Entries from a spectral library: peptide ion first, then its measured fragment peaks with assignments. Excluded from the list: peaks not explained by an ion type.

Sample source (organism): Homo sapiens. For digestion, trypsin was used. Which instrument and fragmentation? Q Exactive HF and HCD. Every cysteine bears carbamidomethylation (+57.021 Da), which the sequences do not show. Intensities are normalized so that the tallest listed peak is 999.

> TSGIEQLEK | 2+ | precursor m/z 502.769
> 74.061[372] = a(1)+
> 84.045[144] = imm E-H2O
> 84.081[236] = imm K-NH3
> 86.097[999] = imm L/I
> 101.071[117] = imm Q
> 102.055[84] = imm E
> 129.102[324] = y(1)-H2O+
> 130.086[110] = y(1)-NH3+
> 147.113[306] = y(1)+
> 161.092[341] = a(2)+
> 189.087[186] = b(2)+
> 228.096[100] = b(3)-H2O+
> 246.111[58] = b(3)+
> 258.145[145] = y(2)-H2O+
> 276.155[71] = y(2)+
> 389.237[103] = y(3)+
> 646.336[199] = y(5)+
> 816.439[219] = y(7)+
> 903.477[135] = y(8)+
Confidence in the match: probable, 90%

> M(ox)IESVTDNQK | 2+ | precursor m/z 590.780
> 84.044[161] = imm E-H2O
> 84.081[403] = imm K-NH3
> 86.097[288] = imm L/I
> 101.072[162] = imm Q
> 102.055[155] = imm E
> 129.102[999] = y(1)-H2O+
> 147.112[366] = y(1)+
> 233.132[823] = a(2)+
> 261.126[247] = b(2)+
> 389.219[199] = y(3)+
> 605.289[223] = y(5)+
> 791.382[262] = y(7)+
> 920.423[357] = y(8)+
Confidence in the match: secure, 99%